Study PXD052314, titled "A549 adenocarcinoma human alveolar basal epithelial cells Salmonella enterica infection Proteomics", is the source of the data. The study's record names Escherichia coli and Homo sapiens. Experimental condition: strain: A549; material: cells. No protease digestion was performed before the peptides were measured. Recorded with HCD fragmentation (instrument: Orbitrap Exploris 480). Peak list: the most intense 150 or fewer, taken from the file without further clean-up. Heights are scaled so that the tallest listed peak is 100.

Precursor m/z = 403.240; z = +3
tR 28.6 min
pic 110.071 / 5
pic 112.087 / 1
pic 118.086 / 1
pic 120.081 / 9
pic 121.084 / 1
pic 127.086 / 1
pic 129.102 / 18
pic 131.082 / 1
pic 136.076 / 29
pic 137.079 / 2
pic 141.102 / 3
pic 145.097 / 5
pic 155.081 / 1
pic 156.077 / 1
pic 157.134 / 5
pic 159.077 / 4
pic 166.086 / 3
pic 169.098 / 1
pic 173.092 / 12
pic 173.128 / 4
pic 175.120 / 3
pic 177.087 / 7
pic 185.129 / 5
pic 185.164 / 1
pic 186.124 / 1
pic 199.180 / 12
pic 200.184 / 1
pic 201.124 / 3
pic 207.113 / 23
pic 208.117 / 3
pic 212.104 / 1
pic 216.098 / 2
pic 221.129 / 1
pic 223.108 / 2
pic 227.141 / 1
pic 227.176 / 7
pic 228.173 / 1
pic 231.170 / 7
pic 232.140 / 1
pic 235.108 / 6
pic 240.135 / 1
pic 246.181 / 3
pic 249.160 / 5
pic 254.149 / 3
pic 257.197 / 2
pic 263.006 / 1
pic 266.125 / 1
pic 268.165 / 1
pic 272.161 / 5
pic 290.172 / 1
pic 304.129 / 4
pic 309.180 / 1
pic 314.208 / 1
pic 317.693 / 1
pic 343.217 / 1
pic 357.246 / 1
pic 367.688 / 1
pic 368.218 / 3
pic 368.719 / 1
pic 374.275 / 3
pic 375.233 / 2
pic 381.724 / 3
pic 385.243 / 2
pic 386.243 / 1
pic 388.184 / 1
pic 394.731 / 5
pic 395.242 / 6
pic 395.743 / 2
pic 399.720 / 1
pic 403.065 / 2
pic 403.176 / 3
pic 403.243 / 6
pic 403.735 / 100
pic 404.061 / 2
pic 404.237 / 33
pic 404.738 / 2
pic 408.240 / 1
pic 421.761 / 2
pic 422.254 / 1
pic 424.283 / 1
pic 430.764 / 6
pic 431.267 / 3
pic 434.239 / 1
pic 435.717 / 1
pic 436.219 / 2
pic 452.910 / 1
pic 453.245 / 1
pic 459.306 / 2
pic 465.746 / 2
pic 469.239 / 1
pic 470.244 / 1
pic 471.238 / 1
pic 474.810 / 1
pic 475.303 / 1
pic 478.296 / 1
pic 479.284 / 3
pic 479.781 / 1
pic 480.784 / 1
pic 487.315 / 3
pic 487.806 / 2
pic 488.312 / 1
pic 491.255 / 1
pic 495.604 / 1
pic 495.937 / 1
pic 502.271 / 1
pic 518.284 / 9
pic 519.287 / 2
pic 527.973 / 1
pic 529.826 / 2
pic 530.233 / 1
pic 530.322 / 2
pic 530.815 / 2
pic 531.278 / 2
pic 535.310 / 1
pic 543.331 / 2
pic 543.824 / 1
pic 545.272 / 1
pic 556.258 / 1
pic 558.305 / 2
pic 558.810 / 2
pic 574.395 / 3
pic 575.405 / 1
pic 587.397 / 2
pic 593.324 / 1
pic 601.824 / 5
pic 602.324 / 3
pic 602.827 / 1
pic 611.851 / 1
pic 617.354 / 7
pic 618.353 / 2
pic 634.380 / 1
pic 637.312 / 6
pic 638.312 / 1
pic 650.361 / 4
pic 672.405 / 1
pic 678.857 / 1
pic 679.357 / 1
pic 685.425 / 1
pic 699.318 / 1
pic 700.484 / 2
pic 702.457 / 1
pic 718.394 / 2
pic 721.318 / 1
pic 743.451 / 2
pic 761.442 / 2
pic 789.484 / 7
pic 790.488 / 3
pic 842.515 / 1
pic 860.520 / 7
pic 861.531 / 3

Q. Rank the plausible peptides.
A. AYIASQTVKKV (high)

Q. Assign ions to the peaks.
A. 118.086 (y1), 136.076 (imm. Y), 137.079 (imm. Y iso1), 207.113 (a2), 208.117 (a2 iso1), 228.173 (y2-H2O), 235.108 (b2), 246.181 (y2), 254.149 (int. IAS-H2O), 272.161 (int. IAS), 343.217 (y6-NH3++), 357.246 (y3-NH3), 374.275 (y3), 388.184 (int. ASQT), 395.242 (y7++), 395.743 (y7++ iso1), 403.243 (precursor+++), 421.761 (y8-H2O++), 422.254 (y8-NH3++), 430.764 (y8++), 431.267 (y8++ iso1), 478.296 (y9-H2O++), 574.395 (y5), 685.425 (y6-NH3), 702.457 (y6), 789.484 (y7), 790.488 (y7 iso1), 842.515 (y8-H2O), 860.520 (y8), 861.531 (y8 iso1)

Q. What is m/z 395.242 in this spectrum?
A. m/z 395.242 is y7++: the last 7 residues (SQTVKKV), charge 2+.